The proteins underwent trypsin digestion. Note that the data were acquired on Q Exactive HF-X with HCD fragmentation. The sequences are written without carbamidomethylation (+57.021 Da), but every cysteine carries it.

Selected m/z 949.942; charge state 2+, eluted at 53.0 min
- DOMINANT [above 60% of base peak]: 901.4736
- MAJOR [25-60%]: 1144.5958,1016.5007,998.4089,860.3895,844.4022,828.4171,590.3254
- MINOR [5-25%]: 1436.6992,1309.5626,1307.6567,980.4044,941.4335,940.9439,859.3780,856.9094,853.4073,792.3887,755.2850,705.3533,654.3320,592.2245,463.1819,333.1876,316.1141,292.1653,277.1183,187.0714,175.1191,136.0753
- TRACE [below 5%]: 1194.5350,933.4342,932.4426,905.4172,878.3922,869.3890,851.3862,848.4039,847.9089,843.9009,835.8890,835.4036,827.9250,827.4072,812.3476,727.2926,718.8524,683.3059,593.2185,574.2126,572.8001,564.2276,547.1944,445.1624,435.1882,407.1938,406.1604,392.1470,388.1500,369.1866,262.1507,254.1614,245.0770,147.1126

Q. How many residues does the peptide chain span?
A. It contains 17 residues.

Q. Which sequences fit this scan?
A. ADEFEYKDPVDGSIASR (99%)

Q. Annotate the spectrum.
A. {"y(1)": 175.1191, "y(2)": 262.1507, "y(3)": 333.1876, "y(6)": 590.3254, "y(7)": 705.3533, "y(9)": 901.4736, "y(10)": 1016.5007, "y(11)": 1144.5958, "y(11)++": 572.8001, "y(12)": 1307.6567, "y(12)++": 654.3320, "y(13)": 1436.6992, "y(13)++": 718.8524, "y(14)++": 792.3887, "y(15)++": 856.9094, "b(2)": 187.0714, "b(3)": 316.1141, "b(4)": 463.1819, "b(5)": 592.2245, "b(6)": 755.2850, "b(8)": 998.4089, "b(10)": 1194.5350, "b(11)": 1309.5626, "y(15)-H2O++": 847.9089, "y(15)-NH3++": 848.4039, "y(16)-H2O++": 905.4172, "b(5)-H2O": 574.2126, "b(8)-H2O": 980.4044, "a(4)": 435.1882, "a(5)": 564.2276, "a(6)": 727.2926, "prec-H2O++": 940.9439, "prec-NH3++": 941.4335, "internal-DE": 245.0770, "internal-EF": 277.1183, "internal-YK": 292.1653, "internal-EFE-H2O": 388.1500, "internal-DEF": 392.1470, "internal-EFE": 406.1604, "internal-YKD": 407.1938, "imm(Y)": 136.0753}

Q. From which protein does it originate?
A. Uncharacterized protein (Esi_0430_0005, D8LN90), residues 980 to 996.

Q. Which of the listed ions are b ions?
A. b2, b3, b4, b5, b6, b8, b10 and b11.

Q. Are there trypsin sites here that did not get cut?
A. 1, namely after K7.